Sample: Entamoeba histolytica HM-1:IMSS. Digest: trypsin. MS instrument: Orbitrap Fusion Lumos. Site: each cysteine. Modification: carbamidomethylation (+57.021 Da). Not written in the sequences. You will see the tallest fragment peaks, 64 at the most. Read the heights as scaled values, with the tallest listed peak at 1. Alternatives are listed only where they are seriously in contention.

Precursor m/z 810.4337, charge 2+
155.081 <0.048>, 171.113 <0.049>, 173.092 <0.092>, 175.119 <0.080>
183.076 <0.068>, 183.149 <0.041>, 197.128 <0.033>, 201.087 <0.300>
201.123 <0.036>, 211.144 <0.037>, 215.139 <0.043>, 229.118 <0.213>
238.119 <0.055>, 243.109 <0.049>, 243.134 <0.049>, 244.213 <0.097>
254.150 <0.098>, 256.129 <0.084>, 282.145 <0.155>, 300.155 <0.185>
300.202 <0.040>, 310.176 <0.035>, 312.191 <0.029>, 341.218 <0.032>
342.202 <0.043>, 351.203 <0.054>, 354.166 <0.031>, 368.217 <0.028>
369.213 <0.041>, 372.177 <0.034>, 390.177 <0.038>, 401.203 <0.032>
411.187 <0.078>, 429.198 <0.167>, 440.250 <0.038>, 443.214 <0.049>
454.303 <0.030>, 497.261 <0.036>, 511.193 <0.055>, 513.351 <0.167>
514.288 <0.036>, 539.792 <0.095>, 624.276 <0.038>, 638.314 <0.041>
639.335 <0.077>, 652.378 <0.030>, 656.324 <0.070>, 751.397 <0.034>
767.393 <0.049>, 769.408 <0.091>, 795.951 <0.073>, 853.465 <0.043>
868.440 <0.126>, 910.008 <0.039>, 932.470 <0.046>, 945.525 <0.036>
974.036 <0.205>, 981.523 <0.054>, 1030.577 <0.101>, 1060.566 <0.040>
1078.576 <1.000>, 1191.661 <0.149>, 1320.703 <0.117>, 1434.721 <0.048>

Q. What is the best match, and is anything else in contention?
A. EAVELPLTQSELYK - 99%

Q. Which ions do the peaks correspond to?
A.
mz,ion
1078.576,y9
201.087,b2
229.118,internal VE
300.155,b3
429.198,b4
282.145,b3-H2O
1191.661,y10
868.440,y7
1320.703,y11
539.792,y9^2
173.092,a2
411.187,b4-H2O
639.335,b6
656.324,internal PLTQSE
183.076,b2-H2O
981.523,b9
171.113,internal AV
243.134,internal EL
767.393,y6
853.465,b8
215.139,internal LT
342.202,internal VEL
183.149,internal LP-CO
1060.566,y9-H2O
440.250,internal PLTQ
211.144,internal LP
201.123,internal VE-CO
310.176,y2
197.128,internal LT-H2O
401.203,a4
312.191,internal PLT